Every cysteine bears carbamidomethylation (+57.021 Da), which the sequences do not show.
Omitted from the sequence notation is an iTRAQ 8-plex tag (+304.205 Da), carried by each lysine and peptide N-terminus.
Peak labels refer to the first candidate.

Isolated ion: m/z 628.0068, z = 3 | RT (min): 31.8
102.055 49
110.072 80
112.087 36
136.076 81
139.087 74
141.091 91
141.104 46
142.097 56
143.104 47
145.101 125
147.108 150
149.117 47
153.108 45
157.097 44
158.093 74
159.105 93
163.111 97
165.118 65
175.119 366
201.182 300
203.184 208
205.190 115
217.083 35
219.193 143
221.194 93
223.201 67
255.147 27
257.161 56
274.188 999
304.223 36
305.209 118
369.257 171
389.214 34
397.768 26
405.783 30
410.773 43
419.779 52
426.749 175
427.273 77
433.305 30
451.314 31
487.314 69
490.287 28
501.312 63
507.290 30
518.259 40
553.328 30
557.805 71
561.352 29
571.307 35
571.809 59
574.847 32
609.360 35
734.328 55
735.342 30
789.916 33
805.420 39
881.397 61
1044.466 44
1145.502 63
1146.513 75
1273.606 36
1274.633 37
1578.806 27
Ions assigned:
175.119,y(1) +R
274.188,y(2) +V
389.214,y(3) +D
518.259,y(4) +E
734.328,y(6) +SE
881.397,y(7) +F
1044.466,y(8) +Y
1145.502,y(9) +T
369.257,b(1)++ +K
419.779,b(2)++ +T
501.312,b(3)++ +Y
574.847,b(4)++ +F
158.093,y(1)-NH3
257.161,y(2)-NH3
410.773,b(2)-H2O++
609.360,b(5)-H2O++
217.083,int SE
102.055,immonium E
112.087,immonium R-NH3
136.076,immonium Y
305.209,intact tag
1146.513,y(9) 13C
Shortlist:
#1 KTYFSEEDVR (prob. 0.99)
Formula: C70[13C]14H132N20[15N]2O26; Share of listed intensity explained: 46%; Bond coverage: 8 of 9; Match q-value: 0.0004; Order not shown by the fragments: S5-E6

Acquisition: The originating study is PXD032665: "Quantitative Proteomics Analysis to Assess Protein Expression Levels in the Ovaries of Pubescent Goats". This sample is of Capra hircus origin. Sample details: strain: Anhui white goat; material: ovary; itraq mix: prepubertal and pubertal ovaries. For digestion, trypsin was used. Note that the instrument was Q Exactive HF.